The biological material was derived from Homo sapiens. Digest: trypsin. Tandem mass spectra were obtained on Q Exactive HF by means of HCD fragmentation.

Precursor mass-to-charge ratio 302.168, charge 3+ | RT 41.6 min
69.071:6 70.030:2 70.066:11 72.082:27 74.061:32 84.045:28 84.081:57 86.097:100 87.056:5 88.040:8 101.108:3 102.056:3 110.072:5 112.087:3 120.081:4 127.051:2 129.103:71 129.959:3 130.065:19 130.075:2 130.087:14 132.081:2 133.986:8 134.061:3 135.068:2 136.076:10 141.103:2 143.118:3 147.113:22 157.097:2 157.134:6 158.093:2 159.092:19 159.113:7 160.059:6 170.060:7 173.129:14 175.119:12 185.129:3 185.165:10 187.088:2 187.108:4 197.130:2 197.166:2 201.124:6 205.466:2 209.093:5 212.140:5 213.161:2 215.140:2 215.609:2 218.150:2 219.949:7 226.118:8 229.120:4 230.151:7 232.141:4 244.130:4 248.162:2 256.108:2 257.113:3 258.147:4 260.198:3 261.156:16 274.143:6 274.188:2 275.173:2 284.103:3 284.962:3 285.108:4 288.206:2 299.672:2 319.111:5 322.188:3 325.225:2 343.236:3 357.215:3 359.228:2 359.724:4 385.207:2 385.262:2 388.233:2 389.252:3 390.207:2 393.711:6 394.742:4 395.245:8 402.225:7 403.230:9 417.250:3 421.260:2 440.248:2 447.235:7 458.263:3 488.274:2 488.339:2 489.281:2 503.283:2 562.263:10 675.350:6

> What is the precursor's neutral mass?
903.482 Da, from (m/z − 1.00728) × 3.

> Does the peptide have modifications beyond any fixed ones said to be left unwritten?
No modifications to list.

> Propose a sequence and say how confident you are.
TKIDWNK
Conf.: secure, 99%

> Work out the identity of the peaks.
86.097 (immonium L/I), 129.103 (y1-H2O), 84.081 (immonium K-NH3), 74.061 (y1(2+)), 147.113 (y1), 159.092 (immonium W), 261.156 (y2), 130.087 (y1-NH3), 562.263 (y4), 88.040 (immonium D), 447.235 (y3), 402.225 (y6(2+)), 230.151 (b2), 393.711 (y6-NH3(2+)), 675.350 (y5), 87.056 (immonium N), 212.140 (b2-H2O), 244.130 (y2-NH3), 357.215 (internal-KID), 343.236 (b3), 101.108 (immonium K), 458.263 (b4), 215.609 (y3-NH3(2+)), 325.225 (b3-H2O), 440.248 (b4-H2O)

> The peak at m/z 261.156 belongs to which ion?
What appears at m/z 261.156 is y2, namely the last 2 residues (NK), charge 1+.

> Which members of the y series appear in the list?
y1, y2, y3, y4, y5 and y6.

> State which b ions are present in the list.
b2, b3 and b4.